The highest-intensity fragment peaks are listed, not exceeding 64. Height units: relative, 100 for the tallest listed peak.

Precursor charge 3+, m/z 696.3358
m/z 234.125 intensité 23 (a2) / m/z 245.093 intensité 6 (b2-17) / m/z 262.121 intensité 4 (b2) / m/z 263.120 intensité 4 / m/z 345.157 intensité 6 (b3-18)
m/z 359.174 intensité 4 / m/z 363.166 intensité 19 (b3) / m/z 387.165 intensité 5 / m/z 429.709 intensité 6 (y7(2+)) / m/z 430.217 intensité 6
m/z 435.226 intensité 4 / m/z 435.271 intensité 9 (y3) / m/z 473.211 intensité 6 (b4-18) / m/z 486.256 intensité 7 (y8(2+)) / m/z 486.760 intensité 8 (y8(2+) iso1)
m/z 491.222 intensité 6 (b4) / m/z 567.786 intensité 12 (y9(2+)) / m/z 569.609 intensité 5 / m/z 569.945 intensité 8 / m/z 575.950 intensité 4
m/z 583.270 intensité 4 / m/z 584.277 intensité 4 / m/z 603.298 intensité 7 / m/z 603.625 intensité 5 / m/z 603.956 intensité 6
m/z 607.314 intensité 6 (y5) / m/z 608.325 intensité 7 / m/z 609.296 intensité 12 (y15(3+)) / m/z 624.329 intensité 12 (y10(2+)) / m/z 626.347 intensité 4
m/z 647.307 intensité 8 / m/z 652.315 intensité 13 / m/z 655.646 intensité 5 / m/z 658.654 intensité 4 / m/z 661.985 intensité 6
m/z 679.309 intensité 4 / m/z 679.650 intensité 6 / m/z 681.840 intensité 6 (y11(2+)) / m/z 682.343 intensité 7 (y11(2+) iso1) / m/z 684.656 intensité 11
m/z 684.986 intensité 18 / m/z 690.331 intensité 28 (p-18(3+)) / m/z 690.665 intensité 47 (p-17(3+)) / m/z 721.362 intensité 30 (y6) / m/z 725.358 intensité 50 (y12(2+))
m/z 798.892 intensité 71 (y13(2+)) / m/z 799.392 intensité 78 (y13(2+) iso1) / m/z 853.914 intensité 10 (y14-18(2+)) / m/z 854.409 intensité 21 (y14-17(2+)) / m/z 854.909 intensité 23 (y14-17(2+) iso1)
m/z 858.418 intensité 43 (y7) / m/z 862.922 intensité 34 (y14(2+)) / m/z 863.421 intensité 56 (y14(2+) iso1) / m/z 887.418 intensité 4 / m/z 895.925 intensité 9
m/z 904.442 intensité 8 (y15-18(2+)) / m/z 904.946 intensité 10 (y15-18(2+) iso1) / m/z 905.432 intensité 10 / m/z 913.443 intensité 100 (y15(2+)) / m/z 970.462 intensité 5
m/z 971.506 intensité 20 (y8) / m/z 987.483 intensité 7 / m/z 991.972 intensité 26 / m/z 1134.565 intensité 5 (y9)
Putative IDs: {"NFTQFSDLYIHNGDFLR": "99%"}
Modified residues: none; Theoretical neutral mass: 2085.9908 Da; Mass error: -2.5 ppm; Matched intensity: 79%; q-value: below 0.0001; Order taken from the database: N1-F2, G13-D14, F15-R17

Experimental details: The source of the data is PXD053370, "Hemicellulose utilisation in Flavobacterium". The sample was sourced from Flavobacterium sp. F52. The sample: strain: DSM2064 (UW101); material: whole cells; medium: minimal A medium with xyloglucan. Proteins were proteolysed with trypsin. Measurements were performed with Orbitrap Fusion as the instrument.